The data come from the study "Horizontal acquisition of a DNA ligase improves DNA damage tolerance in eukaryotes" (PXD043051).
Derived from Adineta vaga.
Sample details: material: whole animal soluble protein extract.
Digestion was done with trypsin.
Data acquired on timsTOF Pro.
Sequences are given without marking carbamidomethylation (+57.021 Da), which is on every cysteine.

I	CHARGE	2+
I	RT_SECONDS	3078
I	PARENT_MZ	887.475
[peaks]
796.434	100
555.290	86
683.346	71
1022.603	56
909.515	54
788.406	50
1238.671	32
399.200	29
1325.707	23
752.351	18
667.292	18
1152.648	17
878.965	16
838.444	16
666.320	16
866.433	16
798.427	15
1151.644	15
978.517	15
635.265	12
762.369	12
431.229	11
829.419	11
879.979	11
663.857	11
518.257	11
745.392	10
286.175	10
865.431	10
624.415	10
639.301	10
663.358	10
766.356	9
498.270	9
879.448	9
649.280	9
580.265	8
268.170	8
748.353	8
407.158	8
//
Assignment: VVSYSSELLLQGVHDK
Probability correct: 0.99
Modified residues: none
Calculated mass: 1772.9309 Da
Share of listed intensity explained: 78%
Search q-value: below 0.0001
Protein: Costars domain-containing protein (BJG266_LOCUS26549, A0A813R2B4)
Location: 63-78
Precursor neutral mass: 1772.935 Da
Matched peaks: 399.200: y3, 498.270: y4, 555.290: y5, 683.346: y6, 796.434: y7, 909.515: y8, 1022.603: y9, 1151.644: y10, 1238.671: y11, 1325.707: y12, 663.358: y12++, 788.406: y14++, 286.175: b3, 752.351: b7, 865.431: b8, 978.517: b9, 666.320: y6-NH3, 829.419: y15-NH3++, 431.229: b4-H2O, 518.257: b5-H2O, 878.965: prec-NH3++, 663.857: y12++ isotope, 1152.648: y10 isotope